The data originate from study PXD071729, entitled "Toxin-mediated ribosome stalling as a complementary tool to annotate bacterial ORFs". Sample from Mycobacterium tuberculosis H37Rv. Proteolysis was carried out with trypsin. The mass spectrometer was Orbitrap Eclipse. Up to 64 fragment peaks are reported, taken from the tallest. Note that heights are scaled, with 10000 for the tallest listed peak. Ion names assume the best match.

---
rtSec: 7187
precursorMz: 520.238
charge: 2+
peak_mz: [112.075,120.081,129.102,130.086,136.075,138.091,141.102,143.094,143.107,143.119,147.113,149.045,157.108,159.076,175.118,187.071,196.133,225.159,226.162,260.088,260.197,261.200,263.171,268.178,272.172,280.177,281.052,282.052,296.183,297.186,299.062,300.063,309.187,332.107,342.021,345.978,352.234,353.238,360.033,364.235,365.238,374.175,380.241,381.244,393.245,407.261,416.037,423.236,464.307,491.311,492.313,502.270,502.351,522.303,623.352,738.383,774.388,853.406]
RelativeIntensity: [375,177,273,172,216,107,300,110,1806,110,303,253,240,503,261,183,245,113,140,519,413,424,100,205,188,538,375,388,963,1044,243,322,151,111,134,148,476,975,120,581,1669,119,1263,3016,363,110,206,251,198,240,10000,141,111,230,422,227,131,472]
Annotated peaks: y1+ +R at 175.118, y3+ +TF at 423.236, y4+ +V at 522.303, y5+ +T at 623.352, y6+ +D at 738.383, y7+ +D at 853.406, b2+ +DA at 187.071, y1-H2O+ at 157.108, a2+ at 159.076, immonium F at 120.081
Assignment: DADDTVTFR
How sure: 0.90
PTMs: none
Cleavages seen: 6 of 8
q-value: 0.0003
Protein: Phenolphthiocerol/phthiocerol polyketide synthase subunit B (ppsB, P9WQE5)
Location: 864-872
Observed mass: 1038.461 Da